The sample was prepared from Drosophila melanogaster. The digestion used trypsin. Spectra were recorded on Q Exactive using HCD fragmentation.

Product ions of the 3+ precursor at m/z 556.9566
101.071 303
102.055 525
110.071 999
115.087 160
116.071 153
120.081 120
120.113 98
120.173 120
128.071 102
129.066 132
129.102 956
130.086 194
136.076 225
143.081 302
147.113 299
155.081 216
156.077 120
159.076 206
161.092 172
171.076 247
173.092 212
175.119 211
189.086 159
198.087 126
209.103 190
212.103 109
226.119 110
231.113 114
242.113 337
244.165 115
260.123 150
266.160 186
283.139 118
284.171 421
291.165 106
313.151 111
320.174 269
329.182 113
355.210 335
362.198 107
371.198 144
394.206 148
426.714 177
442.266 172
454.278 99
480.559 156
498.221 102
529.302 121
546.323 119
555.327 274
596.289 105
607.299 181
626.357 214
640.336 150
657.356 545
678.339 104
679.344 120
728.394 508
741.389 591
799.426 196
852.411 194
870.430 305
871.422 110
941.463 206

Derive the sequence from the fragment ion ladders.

Precursor m/z 556.9566, charge 3+, neutral mass 1667.848 Da.

For the y series, read from the C-terminus and start from water plus a proton (19.018):
y1 147.113: +128.095 = K
y2 284.171: +137.058 = H
y3 355.210: +71.039 = A
y4 454.278: +99.068 = V
y5 555.327: +101.049 = T
y6 626.357: +71.030 = A
y7 741.389: +115.032 = maybe D
y8 870.430: +129.041 = E
y9 941.463: +71.033 = A
From the final y ion to the full peptide (MH+): 727.39 = residues not identified by this step

b series (read from the N-terminus; start 1.007, a proton):
b? 442.266: +441.259 = residues not identified by this step
b? 529.302: +87.036 = S
b? 657.356: +128.054 = Q
b? 728.394: +71.038 = A
b? 799.426: +71.032 = A

These singly charged ions give only part of the sequence: [441.259 Da]SQAAE[115.032 Da]ATVAHK.

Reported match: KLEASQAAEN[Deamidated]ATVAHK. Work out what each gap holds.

- KLEA: calculated 441.259, observed 441.259
- N[Deamidated]: calculated 115.027, observed 115.032
Peptide mass: 1667.848 Da (calculated).

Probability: 0.99
Matched peaks:
y1	147.113
y2	284.171
y3	355.210
y4	454.278
y5	555.327
y6	626.357
y7	741.389
y7 2+	371.198
y8	870.430
y9	941.463
b4	442.266
b5	529.302
b6	657.356
b6 2+	329.182
b7	728.394
b8	799.426
y1-H2O	129.102
y1-NH3	130.086
y2-H2O	266.160
y8-H2O 2+	426.714
b6-NH3	640.336
b6-H2O 2+	320.174
int AA-CO	115.087
int AA	143.081
int AT-H2O	155.081
int AS	159.076
int AT	173.092
int AH	209.103
immonium Q	101.071
immonium E	102.055
immonium H	110.071